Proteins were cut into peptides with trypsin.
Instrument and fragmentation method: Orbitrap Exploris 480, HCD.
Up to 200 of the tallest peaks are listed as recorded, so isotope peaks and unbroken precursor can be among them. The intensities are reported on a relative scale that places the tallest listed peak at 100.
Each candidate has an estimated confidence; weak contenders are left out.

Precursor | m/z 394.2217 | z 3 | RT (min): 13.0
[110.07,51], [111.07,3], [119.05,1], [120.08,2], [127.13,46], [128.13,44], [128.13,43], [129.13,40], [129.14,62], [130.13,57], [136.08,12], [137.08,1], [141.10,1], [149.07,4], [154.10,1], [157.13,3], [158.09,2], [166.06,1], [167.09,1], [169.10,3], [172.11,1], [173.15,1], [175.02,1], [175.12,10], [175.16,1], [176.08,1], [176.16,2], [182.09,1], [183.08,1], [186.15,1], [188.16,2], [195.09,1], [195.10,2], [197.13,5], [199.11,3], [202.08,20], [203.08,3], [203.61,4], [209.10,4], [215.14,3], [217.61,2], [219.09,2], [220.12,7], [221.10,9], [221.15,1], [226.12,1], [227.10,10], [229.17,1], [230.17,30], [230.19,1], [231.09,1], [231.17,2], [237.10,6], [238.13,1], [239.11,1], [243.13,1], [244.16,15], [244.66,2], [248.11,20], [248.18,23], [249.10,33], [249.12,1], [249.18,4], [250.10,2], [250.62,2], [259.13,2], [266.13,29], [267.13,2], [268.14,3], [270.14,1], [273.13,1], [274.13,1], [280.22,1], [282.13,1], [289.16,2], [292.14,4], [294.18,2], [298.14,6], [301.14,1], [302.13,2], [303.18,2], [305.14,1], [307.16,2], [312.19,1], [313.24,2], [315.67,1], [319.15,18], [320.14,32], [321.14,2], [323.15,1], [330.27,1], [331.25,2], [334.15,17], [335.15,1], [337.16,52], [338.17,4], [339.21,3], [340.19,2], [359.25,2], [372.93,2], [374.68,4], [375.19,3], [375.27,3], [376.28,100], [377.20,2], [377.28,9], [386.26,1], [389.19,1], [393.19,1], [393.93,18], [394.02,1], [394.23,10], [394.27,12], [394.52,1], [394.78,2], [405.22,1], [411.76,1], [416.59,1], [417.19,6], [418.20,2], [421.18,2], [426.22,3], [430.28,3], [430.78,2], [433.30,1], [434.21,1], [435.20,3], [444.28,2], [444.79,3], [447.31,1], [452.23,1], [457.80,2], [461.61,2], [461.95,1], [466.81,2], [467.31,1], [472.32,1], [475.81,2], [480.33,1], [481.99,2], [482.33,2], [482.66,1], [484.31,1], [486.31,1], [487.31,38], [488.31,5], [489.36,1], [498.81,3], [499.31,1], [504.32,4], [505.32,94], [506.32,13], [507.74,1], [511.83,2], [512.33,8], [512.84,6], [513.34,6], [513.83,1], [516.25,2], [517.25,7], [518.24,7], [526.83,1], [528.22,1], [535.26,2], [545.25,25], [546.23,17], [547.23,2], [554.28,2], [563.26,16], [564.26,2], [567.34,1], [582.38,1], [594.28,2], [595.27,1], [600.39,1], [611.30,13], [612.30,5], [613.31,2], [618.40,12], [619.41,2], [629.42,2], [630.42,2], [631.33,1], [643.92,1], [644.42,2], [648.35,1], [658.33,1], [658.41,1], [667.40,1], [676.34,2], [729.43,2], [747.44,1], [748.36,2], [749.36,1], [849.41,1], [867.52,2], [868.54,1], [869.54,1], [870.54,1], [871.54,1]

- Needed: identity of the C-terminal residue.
  K, that is, lysine.

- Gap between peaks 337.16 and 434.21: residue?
  gap=97.05; residue=proline (P); residue mass=97.05

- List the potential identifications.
  QHAPEIEK[+229.1629] [99%]

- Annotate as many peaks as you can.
  110.07 immonium H | 111.07 immonium H iso1 | 127.13 reporter | 128.13 reporter | 128.13 reporter | 129.13 reporter | 129.14 reporter | 130.13 reporter | 141.10 int. AP-CO | 169.10 int. AP | 199.11 int. PE-CO | 209.10 int. HA | 215.14 int. EI-CO | 217.61 b4 2+ | 227.10 int. PE | 230.17 cleaved tag | 231.17 cleaved tag iso1 | 238.13 a2 | 243.13 int. EI | 244.16 y2-H2O 2+ | 244.66 y2-H2O 2+ iso1 | 248.11 b2-H2O | 249.10 b2-NH3 | 249.12 b2-H2O iso1 | 250.10 b2-NH3 iso1 | 266.13 b2 | 267.13 b2 iso1 | 273.13 b5-H2O 2+ | 282.13 b5 2+ | 298.14 int. APE | 319.15 b3-H2O | 320.14 b3-NH3 | 321.14 b3-NH3 iso1 | 337.16 b3 | 338.17 b3 iso1 | 340.19 int. PEI | 359.25 y1-NH3 | 376.28 y1 | 377.28 y1 iso1 | 394.23 p 3+ | 417.19 b4-NH3 | 434.21 b4 | 435.20 int. HAPE | 487.31 y2-H2O | 488.31 y2-H2O iso1 | 505.32 y2 | 506.32 y2 iso1 | 535.26 a5 | 545.25 b5-H2O | 546.23 b5-NH3 | 547.23 b5-NH3 iso1 | 563.26 b5 | 564.26 b5 iso1 | 600.39 y3-H2O | 618.40 y3 | 619.41 y3 iso1 | 648.35 a6 | 658.33 b6-H2O | 676.34 b6 | 729.43 y4-H2O | 747.44 y4